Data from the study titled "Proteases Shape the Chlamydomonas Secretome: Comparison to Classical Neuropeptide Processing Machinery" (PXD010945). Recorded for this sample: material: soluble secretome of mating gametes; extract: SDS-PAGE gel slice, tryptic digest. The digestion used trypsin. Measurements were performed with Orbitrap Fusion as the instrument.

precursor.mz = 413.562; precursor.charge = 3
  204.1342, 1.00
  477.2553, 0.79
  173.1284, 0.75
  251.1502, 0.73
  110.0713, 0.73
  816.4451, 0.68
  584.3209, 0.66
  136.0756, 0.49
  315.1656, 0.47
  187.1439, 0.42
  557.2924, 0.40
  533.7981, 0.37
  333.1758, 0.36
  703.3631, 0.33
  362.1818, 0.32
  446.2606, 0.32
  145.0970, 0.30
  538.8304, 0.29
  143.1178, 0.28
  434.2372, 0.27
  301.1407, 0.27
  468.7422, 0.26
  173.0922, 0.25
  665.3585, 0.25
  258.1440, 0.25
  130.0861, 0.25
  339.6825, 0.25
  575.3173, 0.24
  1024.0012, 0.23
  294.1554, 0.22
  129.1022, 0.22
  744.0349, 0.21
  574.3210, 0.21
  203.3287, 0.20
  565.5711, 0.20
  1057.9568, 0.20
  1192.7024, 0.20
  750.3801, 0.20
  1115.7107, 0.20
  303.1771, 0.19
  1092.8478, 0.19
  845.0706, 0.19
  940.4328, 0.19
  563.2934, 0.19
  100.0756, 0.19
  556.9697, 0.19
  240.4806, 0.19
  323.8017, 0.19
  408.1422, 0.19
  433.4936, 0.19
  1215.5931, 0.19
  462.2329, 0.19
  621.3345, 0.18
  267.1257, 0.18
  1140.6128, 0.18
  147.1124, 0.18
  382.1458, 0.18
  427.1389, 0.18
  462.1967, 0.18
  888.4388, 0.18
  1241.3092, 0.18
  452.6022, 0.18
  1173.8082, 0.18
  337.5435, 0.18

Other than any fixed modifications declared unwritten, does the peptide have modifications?
Nope.

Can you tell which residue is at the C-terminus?
Residue: lysine (K).

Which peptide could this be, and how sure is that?
- ATLHLEQLEGK (prob. 99%)

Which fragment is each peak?
y1 at 147.1124; y2 at 204.1342; y3 at 333.1758; y4 at 446.2606; y5 at 574.3210; y6 at 703.3631; y7 at 816.4451; y8^2 at 477.2553; y9^2 at 533.7981; y10^2 at 584.3209; b2 at 173.0922; b6 at 665.3585; y1-H2O at 129.1022; y1-NH3 at 130.0861; y3-H2O at 315.1656; y5-NH3 at 557.2924; y8-NH3^2 at 468.7422; y10-H2O^2 at 575.3173; a2 at 145.0970; LH internal at 251.1502; H immonium at 110.0713

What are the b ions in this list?
b2 and b6.

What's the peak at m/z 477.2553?
The m/z 477.2553 peak is y8^2, meaning the last 8 residues (HLEQLEGK), charge 2+.

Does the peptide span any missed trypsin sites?
Missed cleavages: none.

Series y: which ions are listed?
y1, y2, y3, y4, y5, y6, y7, y8, y9 and y10.